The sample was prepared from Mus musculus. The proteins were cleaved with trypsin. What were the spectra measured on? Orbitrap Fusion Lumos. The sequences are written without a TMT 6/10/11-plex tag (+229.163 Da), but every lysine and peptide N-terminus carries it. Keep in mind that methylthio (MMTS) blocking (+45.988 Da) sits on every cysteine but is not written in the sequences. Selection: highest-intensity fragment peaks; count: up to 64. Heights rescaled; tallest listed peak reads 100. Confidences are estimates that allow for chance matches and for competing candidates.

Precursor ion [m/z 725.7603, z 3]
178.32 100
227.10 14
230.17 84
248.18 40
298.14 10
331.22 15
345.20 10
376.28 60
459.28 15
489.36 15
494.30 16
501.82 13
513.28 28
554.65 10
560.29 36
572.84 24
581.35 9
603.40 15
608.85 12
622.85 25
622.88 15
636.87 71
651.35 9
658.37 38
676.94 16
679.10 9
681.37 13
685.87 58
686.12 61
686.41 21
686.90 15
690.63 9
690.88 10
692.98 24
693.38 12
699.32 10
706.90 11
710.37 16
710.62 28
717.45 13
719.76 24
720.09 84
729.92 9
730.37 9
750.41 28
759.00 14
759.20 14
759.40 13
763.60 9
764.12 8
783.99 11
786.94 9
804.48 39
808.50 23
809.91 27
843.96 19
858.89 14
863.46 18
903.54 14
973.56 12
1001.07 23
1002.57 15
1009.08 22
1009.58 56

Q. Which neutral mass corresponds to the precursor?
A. It comes to 2174.259 Da, via (m/z − 1.00728) × 3.

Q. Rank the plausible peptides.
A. SQDKLNQVSNNIK 99%

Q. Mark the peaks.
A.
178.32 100 ?
227.10 14 ?
230.17 84 whole tag
248.18 40 ?
298.14 10 ?
331.22 15 ?
345.20 10 ?
376.28 60 y1
459.28 15 b4²⁺
489.36 15 y2
494.30 16 ?
501.82 13 ?
513.28 28 ?
554.65 10 ?
560.29 36 b3
572.84 24 b6²⁺
581.35 9 ?
603.40 15 y3
608.85 12 ?
622.85 25 ?
622.88 15 ?
636.87 71 b7²⁺
651.35 9 ?
658.37 38 ?
676.94 16 ?
679.10 9 ?
681.37 13 ?
685.87 58 ?
686.12 61 ?
686.41 21 b8²⁺
686.90 15 ?
690.63 9 ?
690.88 10 ?
692.98 24 ?
693.38 12 ?
699.32 10 ?
706.90 11 ?
710.37 16 ?
710.62 28 ?
717.45 13 y4
719.76 24 precursor-H2O³⁺
720.09 84 precursor-NH3³⁺
729.92 9 b9²⁺
730.37 9 ?
750.41 28 ?
759.00 14 ?
759.20 14 ?
759.40 13 ?
763.60 9 ?
764.12 8 ?
783.99 11 ?
786.94 9 b10²⁺
804.48 39 y5
808.50 23 y10²⁺
809.91 27 ?
843.96 19 b11²⁺
858.89 14 ?
863.46 18 ?
903.54 14 y6
973.56 12 ?
1001.07 23 ?
1002.57 15 ?
1009.08 22 ?
1009.58 56 ?